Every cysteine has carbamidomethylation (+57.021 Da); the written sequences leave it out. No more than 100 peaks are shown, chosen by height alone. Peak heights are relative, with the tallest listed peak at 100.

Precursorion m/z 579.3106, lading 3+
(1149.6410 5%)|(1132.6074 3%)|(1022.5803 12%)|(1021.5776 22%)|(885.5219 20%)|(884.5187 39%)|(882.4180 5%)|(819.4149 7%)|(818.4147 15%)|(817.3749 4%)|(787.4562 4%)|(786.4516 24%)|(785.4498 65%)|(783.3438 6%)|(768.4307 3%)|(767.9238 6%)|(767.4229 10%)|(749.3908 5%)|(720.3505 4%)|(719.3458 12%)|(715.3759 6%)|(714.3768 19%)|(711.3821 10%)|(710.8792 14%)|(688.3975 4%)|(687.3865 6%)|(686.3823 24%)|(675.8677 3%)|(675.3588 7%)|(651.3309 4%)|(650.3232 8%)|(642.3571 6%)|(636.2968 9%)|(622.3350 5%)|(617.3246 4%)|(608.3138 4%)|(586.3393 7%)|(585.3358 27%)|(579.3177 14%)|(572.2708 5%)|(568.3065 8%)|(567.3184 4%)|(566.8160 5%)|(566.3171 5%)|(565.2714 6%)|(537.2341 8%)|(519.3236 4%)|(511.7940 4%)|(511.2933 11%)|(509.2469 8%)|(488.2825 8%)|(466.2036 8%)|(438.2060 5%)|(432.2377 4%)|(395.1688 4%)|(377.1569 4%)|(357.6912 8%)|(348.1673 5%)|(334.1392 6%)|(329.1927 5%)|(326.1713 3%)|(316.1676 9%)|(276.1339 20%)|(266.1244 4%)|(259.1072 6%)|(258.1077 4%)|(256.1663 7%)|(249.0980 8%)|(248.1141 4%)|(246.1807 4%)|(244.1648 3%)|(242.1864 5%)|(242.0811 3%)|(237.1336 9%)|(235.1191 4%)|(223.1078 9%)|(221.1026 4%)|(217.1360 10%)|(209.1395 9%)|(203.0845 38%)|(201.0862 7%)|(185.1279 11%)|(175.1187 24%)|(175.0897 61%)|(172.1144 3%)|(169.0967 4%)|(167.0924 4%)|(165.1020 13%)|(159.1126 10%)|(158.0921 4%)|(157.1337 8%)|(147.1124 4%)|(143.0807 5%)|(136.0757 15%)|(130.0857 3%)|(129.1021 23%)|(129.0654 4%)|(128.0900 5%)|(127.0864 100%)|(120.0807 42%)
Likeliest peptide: AMLAAEQHVVTPALER
Conf.: secure
PTMs: none
Calculated mass: 1734.9087 Da
Error: +0.7 ppm
Explained intensity: 47%
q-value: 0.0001
Precursor neutral mass: 1734.910 Da
Peak identities: y1 175.1187 | y4 488.2825 | y5 585.3358 | y6 686.3823 | y7 785.4498 | y8 884.5187 | y9 1021.5776 | y9^2 511.2933 | y10 1149.6410 | y12^2 675.3588 | y13^2 710.8792 | y14^2 767.4229 | b2 203.0845 | b3 316.1676 | y1-17 158.0921 | y5-17 568.3065 | y10-17 1132.6074 | y10-18^2 566.3171 | a2 175.0897 | internal LAA 256.1663 | internal EQH-18 377.1569 | internal EQH 395.1688 | internal AEQH 466.2036 | y9^2+i 511.7940 | y10-18^2+i 566.8160 | y10-18^2+2i 567.3184 | y5+i 586.3393 | y6+i 687.3865 | y13^2+i 711.3821 | y14^2+i 767.9238 | y14^2+2i 768.4307 | y7+i 786.4516 | y7+2i 787.4562 | y8+i 885.5219 | y9+i 1022.5803

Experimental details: Sample origin: Escherichia coli. Proteins were proteolysed with trypsin. Fragmentation by HCD; spectra measured on Q Exactive.